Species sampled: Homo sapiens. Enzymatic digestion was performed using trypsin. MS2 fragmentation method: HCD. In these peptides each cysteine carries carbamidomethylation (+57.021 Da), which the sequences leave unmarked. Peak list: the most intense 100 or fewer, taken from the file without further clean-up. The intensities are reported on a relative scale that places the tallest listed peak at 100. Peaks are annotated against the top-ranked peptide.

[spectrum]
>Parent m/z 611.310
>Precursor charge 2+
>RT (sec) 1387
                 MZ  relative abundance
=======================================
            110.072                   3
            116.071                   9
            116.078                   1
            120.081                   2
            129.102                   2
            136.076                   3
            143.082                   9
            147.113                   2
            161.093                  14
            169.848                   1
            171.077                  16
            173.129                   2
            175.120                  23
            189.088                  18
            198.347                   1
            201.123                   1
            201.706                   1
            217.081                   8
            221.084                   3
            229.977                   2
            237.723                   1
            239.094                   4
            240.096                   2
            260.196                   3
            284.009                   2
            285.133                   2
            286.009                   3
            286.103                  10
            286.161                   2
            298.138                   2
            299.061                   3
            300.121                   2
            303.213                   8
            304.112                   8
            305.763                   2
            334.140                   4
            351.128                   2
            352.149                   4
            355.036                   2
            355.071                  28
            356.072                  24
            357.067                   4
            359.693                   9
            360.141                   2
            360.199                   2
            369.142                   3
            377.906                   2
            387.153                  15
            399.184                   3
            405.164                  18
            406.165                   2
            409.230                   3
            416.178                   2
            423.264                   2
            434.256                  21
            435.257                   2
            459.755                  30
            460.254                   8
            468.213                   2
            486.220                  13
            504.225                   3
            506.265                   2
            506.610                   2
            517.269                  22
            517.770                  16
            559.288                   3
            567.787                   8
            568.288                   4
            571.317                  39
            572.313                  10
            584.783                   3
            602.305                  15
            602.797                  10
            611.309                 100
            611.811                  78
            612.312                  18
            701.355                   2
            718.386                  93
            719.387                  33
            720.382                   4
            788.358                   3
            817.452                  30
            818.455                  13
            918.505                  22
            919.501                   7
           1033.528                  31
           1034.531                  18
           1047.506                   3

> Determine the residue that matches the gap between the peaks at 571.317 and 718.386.
Gap 147.069: phenylalanine (F), residue mass 147.068.

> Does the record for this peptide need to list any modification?
No reportable modification.

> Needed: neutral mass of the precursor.
1220.605 Da, obtained as 2 × (m/z − 1.00728).

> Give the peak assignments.
precursor^2 at 611.309; y5 at 718.386; precursor^2 isotope at 611.811; y4 at 571.317; y5 isotope at 719.387; y8 at 1033.528; y6 at 817.452; y7^2 at 459.755; y1 at 175.120; y7 at 918.505; y8^2 at 517.269; y3 at 434.256; b4 at 405.164; b2 at 189.088; precursor^2 2nd isotope at 612.312; y8 isotope at 1034.531; b2-H2O at 171.077; y8^2 isotope at 517.770; b4-H2O at 387.153; precursor-H2O^2 at 602.305; a2 at 161.093; b5-H2O at 486.220; y6 isotope at 818.455; precursor-NH3^2 at 602.797; b3-H2O at 286.103; y5^2 at 359.693; y9^2 at 567.787; internal-TD at 217.081; y2 at 303.213; y7^2 isotope at 460.254; b3 at 304.112; y7 isotope at 919.501; y9^2 isotope at 568.288; y9-NH3^2 at 559.288; y6^2 at 409.230; b7 at 788.358; imm(H) at 110.072; b9 at 1047.506; b5 at 504.225; y5-NH3 at 701.355; internal-FH at 285.133; b4 isotope at 406.165; y3 isotope at 435.257; internal-TV-CO at 173.129; internal-FHM at 416.178; y5^2 isotope at 360.199; imm(F) at 120.081; internal-TV at 201.123

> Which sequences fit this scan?
STDTVFHMKR
Estimated confidence: very strong, 99%

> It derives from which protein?
Ubiquitin domain-containing protein 2 (UBTD2, Q8WUN7), residues 170 to 179.

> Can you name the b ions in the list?
b2, b3, b4, b5, b7 and b9.